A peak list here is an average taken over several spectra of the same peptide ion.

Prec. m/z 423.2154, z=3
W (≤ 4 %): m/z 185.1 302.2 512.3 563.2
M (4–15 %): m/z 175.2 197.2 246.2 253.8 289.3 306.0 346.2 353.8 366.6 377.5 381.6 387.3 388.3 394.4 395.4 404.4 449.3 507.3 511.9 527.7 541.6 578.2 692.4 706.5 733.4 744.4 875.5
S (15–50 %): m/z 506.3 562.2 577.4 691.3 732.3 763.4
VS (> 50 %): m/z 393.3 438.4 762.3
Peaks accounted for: 175.2 = y1; 197.2 = y3^2; 246.2 = y2; 253.8 = y4^2; 289.3 = y5^2; 302.2 = b3; 346.2 = b6^2; 353.8 = y6^2; 381.6 = b7^2; 393.3 = y3; 394.4 = y3 M+1; 438.4 = b8^2; 449.3 = b4; 506.3 = y4; 507.3 = y4 M+1; 511.9 = b9^2; 541.6 = y9^2; 562.2 = b5; 563.2 = b5 M+1; 577.4 = y5; 691.3 = b6; 692.4 = b6 M+1; 706.5 = y6; 744.4 = b7-H2O; 762.3 = b7; 763.4 = b7 M+1; 875.5 = b8
First choice: ADDFIEALFAR
Reliability: 99%
PTMs: none | Elemental formula: C58H86N14O18 | Calculated mass: 1266.6245 Da | Share of listed intensity explained: 82% | Stretches of unproven order: A1-D2

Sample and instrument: The sample analysed here came from Escherichia coli. Fragmentation technique: CID. MS2 resolution: low (0.5 m/z tolerance).